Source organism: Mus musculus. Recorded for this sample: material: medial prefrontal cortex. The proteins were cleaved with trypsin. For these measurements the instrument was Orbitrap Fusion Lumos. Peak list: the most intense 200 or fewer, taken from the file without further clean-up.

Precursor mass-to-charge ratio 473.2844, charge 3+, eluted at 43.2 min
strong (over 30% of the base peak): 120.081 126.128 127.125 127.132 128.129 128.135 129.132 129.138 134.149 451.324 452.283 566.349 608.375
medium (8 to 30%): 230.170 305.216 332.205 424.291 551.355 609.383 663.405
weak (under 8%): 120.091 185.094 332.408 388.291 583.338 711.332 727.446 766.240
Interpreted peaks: {"451.324": "y1", "566.349": "y2", "663.405": "y3", "332.205": "y3++", "452.283": "b1", "551.355": "b2", "608.375": "b3", "424.291": "a1", "120.081": "Imm-F", "305.216": "whole tag", "126.128": "tag reporter", "127.125": "tag reporter", "127.132": "tag reporter", "128.129": "tag reporter", "128.135": "tag reporter", "129.132": "tag reporter", "129.138": "tag reporter", "134.149": "tag reporter", "609.383": "b3 isotope"}
Sequence: (tmtpro)-FVGFPDK(tmtpro) (firm, 99%)
Modifications: a TMTpro tag on the N-terminus and a TMTpro tag on K7
Molecular formula: C56[13C]14H106N10[15N]4O16
Calculated monoisotopic mass: 1416.8262 Da
Precursor error: +3.6 ppm
From protein: Hyaluronan and proteoglycan link protein 1 (Hapln1, Q9QUP5)
Location: 336-342
Organism: Mus musculus
Residues the ladder does not order: none